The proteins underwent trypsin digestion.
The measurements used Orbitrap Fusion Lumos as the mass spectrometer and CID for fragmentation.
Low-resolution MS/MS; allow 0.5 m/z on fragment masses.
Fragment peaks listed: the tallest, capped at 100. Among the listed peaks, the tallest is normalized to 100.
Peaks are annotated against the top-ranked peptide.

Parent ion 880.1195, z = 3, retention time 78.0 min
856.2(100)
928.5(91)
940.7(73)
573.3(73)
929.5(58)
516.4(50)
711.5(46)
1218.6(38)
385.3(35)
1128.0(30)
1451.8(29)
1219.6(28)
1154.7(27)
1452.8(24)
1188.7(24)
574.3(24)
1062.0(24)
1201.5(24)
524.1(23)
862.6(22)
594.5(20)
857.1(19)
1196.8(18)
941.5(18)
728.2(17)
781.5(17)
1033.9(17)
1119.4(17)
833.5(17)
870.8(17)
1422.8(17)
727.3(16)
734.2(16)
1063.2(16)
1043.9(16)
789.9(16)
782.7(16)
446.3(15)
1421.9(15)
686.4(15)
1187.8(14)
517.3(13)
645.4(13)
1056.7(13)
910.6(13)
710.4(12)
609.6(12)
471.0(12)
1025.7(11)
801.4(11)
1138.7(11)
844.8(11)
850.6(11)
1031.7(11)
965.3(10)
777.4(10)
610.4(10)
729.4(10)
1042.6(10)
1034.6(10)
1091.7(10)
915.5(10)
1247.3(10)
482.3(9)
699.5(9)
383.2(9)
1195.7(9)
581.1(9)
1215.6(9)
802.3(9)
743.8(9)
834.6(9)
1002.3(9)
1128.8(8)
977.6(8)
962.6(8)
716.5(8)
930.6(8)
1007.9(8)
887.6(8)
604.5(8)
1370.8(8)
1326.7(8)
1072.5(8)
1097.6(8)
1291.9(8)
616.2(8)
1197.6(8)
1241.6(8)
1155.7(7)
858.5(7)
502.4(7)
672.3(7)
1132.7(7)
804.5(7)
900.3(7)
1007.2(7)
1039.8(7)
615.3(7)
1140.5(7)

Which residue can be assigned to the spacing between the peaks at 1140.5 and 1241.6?
gap=101.1; residue=threonine (T); residue mass=101.0

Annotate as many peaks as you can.
385.3 [y3], 516.4 [y4], 573.3 [y5], 686.4 [y6], 833.5 [y7], 962.6 [y8], 1187.8 [y11], 594.5 [y11 2+], 699.5 [y13 2+], 856.2 [y16 2+], 965.3 [y18 2+], 446.3 [b5], 710.4 [b7], 781.5 [b8], 928.5 [b9], 1140.5 [b11], 1241.6 [b12], 1451.8 [b14], 1062.0 [b21 2+], 1072.5 [y10-H2O], 517.3 [y4 iso1], 574.3 [y5 iso1], 834.6 [y7 iso1], 1452.8 [b14 iso1]

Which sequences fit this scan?
FAAGVYTAFPDTPLPGAEFIGMPLR (99%)

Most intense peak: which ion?
At m/z 856.2 the ion is y16 2+, which denotes the last 16 residues (PDTPLPGAEFIGMPLR), charge 2+.

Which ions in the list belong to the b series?
b5, b7, b8, b9, b11, b12, b14 and b21.

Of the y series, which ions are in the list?
y3, y4, y5, y6, y7, y8, y11, y13, y16 and y18.

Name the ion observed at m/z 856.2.
Identity of m/z 856.2: y16 2+ - the last 16 residues (PDTPLPGAEFIGMPLR), charge 2+.